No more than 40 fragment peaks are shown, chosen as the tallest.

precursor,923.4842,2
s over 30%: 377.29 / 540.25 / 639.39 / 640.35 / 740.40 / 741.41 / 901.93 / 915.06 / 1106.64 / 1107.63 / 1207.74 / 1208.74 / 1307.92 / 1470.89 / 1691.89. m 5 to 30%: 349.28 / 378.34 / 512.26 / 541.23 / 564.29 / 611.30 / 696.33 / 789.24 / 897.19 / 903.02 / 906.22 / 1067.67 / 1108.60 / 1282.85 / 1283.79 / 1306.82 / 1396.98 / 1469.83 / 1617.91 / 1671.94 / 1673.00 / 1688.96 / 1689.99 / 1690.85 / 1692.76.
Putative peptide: (+229.16)-FYVTPSAASELFER, highly likely, 90%
Mods: a TMT 6/10/11-plex tag on the N-terminus; Molecular formula: C83[13C]4H129N18[15N]O25; Precursor error: +1.5 ppm; Explained intensity: 44%; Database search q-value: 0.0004; Protein match: Glucosamine-6-phosphate deaminase 1 (PAPYR_3177, A0ABQ8USP2); Protein's organism: Paratrimastix pyriformis; Observed mass: 1844.954 Da; Residues whose order the peaks leave open: P5-E10, L11-E13
Labelled peaks: 564.29 y(4) | 1106.64 y(10) | 1207.74 y(11) | 1306.82 y(12) | 1469.83 y(13) | 377.29 b(1) | 540.25 b(2) | 639.39 b(3) | 740.40 b(4) | 1282.85 b(10) | 1671.94 b(13) | 349.28 a(1) | 512.26 a(2) | 611.30 a(3) | 378.34 b(1) M+1 | 541.23 b(2) M+1

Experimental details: The analysed material came from Paratrimastix pyriformis. Recorded for this sample: material: cells; tmt channels: differential centrifugation subcellular fractions (LOPIT). The protein sample was treated with trypsin for digestion. The instrument in this experiment was Orbitrap Fusion; ions were fragmented by CID. The fragment scans are low resolution (about ±0.5 m/z).